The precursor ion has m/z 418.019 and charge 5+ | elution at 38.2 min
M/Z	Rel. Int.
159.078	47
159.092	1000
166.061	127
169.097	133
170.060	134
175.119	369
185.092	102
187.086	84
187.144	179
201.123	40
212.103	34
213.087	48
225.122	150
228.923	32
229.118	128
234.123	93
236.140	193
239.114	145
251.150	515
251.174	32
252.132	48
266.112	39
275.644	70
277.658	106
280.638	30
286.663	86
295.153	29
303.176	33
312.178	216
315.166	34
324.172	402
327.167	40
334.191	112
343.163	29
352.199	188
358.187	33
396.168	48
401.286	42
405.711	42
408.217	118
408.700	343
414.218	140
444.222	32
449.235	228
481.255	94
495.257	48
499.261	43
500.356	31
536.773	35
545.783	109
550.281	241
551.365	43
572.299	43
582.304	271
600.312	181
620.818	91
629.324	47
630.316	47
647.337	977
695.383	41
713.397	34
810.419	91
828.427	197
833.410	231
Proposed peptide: IHTFTIDPATGVWPTHHR
Confidence: 0.99
Alternatives: -
Formula: C96H140N28O25 | Monoisotopic mass: 2085.0544 Da | Share of listed intensity explained: 81% | Cleavages seen: 14 of 17 | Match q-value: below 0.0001 | Protein match: Succinate--CoA ligase [ADP-forming] subunit beta (sucC, B8GYZ1)
Peak labels:
| m/z | ion |
|---|---|
| 159.092 | Imm-W |
| 647.337 | y5 |
| 251.150 | b2 |
| 324.172 | y5++ |
| 175.119 | y1 |
| 408.700 | y6-NH3++ |
| 582.304 | b5-H2O |
| 550.281 | y4 |
| 833.410 | y6 |
| 449.235 | y3 |
| 312.178 | y2 |
| 828.427 | b7 |
| 352.199 | b3 |
| 600.312 | b5 |
| 225.122 | y3++ |
| 239.114 | int. HT |
| 169.097 | int. PA |
| 229.118 | int. ID |
| 334.191 | b3-H2O |
| 545.783 | y9++ |
| 185.092 | int. DP-CO |
| 481.255 | b4-H2O |
| 810.419 | b7-H2O |
| 620.818 | y11-H2O++ |
| 275.644 | y4++ |
| 213.087 | int. DP |
| 495.257 | y8++ |
| 630.316 | y5-NH3 |
| 159.078 | int. TG |
| 629.324 | y5-H2O |
| 572.299 | y10-H2O++ |
| 499.261 | b4 |
| 405.711 | b7-H2O++ |
| 695.383 | b6-H2O |
| 327.167 | int. PATG |
| 201.123 | int. ID-CO |
| 536.773 | y9-H2O++ |
| 315.166 | y5-H2O++ |
| 713.397 | b6 |
| 444.222 | int. TGVW |
| 295.153 | y2-NH3 |

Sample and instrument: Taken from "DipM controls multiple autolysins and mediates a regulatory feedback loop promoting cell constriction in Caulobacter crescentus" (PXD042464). The sample was taken from Caulobacter vibrioides. Experimental condition: strain: NA1000 derivative; material: cells; extract: anti-FLAG co-immunoprecipitation after formaldehyde crosslinking. Proteolysis: trypsin. Instrument and fragmentation method: Q Exactive Plus, HCD.